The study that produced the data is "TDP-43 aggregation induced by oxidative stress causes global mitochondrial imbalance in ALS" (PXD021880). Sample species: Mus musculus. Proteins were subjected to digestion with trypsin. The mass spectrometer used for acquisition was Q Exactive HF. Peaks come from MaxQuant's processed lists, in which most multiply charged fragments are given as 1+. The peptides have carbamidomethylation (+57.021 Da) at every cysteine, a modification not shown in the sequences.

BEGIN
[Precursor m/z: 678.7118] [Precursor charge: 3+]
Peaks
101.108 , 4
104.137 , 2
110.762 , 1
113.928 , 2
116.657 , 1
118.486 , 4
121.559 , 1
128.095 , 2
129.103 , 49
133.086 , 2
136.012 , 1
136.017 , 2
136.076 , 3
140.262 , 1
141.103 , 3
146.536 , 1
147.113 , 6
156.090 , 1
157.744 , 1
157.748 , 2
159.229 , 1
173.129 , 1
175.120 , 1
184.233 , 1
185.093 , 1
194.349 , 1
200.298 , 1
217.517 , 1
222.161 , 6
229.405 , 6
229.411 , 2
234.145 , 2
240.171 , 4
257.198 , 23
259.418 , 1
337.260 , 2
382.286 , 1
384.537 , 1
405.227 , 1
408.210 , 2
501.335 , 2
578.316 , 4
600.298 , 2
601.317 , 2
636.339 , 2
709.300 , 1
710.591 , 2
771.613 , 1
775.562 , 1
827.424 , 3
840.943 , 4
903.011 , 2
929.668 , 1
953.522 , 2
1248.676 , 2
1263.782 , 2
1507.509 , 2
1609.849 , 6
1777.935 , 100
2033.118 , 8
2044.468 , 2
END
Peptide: KKPAGPSVSELIVQAVSSSK plus a sodium ion in place of a proton (+21.982 Da), site not determined
Confidence in the match: tentative
Neutral mass: 2033.114 Da
Fragment matches:
mz,ion
101.108,a1
129.103,b2^2
147.113,y1
185.093,PS internal
234.145,y2
240.171,b2-NH3
257.198,b2
408.210,y4
578.316,y6
840.943,y17^2
953.522,y19^2
1609.849,y16
1777.935,y18